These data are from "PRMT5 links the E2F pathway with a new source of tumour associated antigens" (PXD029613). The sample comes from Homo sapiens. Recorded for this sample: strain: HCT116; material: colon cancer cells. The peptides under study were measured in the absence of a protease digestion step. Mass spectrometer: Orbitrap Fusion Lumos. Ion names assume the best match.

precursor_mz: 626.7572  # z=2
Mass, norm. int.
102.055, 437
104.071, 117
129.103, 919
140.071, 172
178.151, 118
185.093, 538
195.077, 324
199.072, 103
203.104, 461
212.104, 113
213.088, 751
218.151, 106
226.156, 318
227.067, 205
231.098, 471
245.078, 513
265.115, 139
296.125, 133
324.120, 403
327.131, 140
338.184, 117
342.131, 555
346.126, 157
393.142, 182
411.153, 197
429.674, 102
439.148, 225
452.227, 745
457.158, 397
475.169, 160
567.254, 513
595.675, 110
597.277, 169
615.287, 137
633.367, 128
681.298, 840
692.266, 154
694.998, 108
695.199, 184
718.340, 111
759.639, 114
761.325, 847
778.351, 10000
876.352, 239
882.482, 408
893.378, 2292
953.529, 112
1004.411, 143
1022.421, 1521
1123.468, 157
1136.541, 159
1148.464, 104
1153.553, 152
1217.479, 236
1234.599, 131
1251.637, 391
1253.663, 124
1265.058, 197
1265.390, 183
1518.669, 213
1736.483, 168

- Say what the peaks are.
  102.055 -> a1, 203.104 -> a2, 212.104 -> PN internal, 213.088 -> b2-H2O, 227.067 -> ED-H2O internal, 231.098 -> b2, 245.078 -> ED internal, 327.131 -> DPN internal, 338.184 -> y2, 342.131 -> b3-H2O, 346.126 -> TED internal, 452.227 -> y3, 457.158 -> b4-H2O, 475.169 -> b4, 567.254 -> y4, 597.277 -> PNDNR internal, 681.298 -> y5, 761.325 -> y6-NH3, 778.351 -> y6, 876.352 -> y7-NH3, 893.378 -> y7, 1004.411 -> y8-H2O, 1022.421 -> y8, 1123.468 -> y9

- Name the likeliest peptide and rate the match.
  1) ETEDPNDNRY (99%)